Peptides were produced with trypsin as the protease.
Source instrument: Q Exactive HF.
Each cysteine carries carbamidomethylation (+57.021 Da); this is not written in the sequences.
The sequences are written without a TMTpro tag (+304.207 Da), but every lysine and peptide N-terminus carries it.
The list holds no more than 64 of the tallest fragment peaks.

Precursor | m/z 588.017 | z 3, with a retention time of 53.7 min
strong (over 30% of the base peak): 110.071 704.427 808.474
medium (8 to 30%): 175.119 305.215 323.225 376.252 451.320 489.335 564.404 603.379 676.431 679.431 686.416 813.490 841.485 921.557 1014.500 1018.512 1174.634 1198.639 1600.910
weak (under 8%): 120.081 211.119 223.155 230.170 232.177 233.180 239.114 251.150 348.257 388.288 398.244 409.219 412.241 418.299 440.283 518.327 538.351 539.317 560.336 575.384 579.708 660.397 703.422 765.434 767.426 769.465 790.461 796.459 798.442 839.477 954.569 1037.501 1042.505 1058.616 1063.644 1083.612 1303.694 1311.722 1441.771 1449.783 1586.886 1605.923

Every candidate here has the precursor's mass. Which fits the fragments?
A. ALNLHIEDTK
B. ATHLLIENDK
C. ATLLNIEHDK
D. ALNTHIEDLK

The answer is D. Matched b and y ions: 5 for A, 3 for B, 3 for C and 15 for D.

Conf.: 99%
Peak assignments: 110.071 (imm. H), 211.119 (int(TH-CO)), 223.155 (int(HI-CO)), 239.114 (int(TH)), 251.150 (int(HI)), 305.215 (whole tag), 348.257 (a1), 376.252 (b1), 412.241 (b5-H2O²⁺), 451.320 (y1), 489.335 (b2), 564.404 (y2), 575.384 (a3), 603.379 (b3), 676.431 (a4), 679.431 (y3), 686.416 (b4-H2O), 704.427 (b4), 790.461 (y4-H2O), 808.474 (y4), 813.490 (a5), 841.485 (b5), 921.557 (y5), 954.569 (b6), 1058.616 (y6), 1083.612 (b7), 1198.639 (b8), 1311.722 (b9)